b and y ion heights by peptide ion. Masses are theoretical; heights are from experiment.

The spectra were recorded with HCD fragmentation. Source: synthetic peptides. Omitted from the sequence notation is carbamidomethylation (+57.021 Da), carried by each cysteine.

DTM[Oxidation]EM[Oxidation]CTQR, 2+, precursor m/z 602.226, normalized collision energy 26
175.1190	32	y1+
217.0819	11	b2+
303.1775	21	y2+
364.1173	20	b3+
404.2252	24	y3+
493.1599	10	b4+
494.1883	100	y7++
544.7121	22	y8++
564.2559	51	y4+
640.1953	10	b5+
711.2913	57	y5+
840.3339	75	y6+
987.3693	32	y7+

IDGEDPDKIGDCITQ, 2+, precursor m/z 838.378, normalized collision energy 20
147.0764	32	y1+
229.1183	6	b2+
248.1241	100	y2+
286.1397	2	b3+
361.2082	6	y3+
415.1823	9	b4+
521.2388	10	y4+
530.2093	45	b5+
573.7766	2	y10++
631.2901	1	y11++
636.2657	2	y5+
658.2772	14	b12++
693.2872	17	y6+
714.8192	18	b13++
724.3221	8	y13++
742.2890	7	b7+
765.3430	56	b14++
781.8356	5	y14++
806.3713	14	y7+
870.3840	13	b8+
934.4662	5	y8+
983.4680	23	b9+
1040.4895	5	b10+
1146.5459	46	y10+
1155.5165	14	b11+
1261.5729	13	y11+
1315.5471	14	b12+
1390.6155	2	y12+
1428.6311	66	b13+
1447.6370	4	y13+
1529.6788	23	b14+

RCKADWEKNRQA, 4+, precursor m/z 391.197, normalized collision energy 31
258.6392	40	b4++
316.1527	29	b5++
317.1390	46	b2+
409.1923	33	b6++
445.2340	53	b3+
466.2408	40	y7++
488.2576	100	y4+
523.7543	31	y8++
559.2729	28	y9++
616.3525	56	y5+
631.2980	39	b5+
745.3951	32	y6+

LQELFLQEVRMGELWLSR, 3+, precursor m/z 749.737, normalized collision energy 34
175.1190	9	y1+
242.1499	30	b2+
262.1510	4	y2+
371.1925	15	b3+
375.2350	3	y3+
484.2766	3	b4+
574.3057	3	y9++
623.8399	9	y10++
674.3984	7	y5+
688.3612	10	y11++
752.3904	19	y12++
803.4410	2	y6+
808.9325	33	y13++
860.4625	5	y7+
882.4667	48	y14++
939.0087	47	y15++
991.5030	3	y8+
1003.5300	100	y16++
1067.5593	6	y17++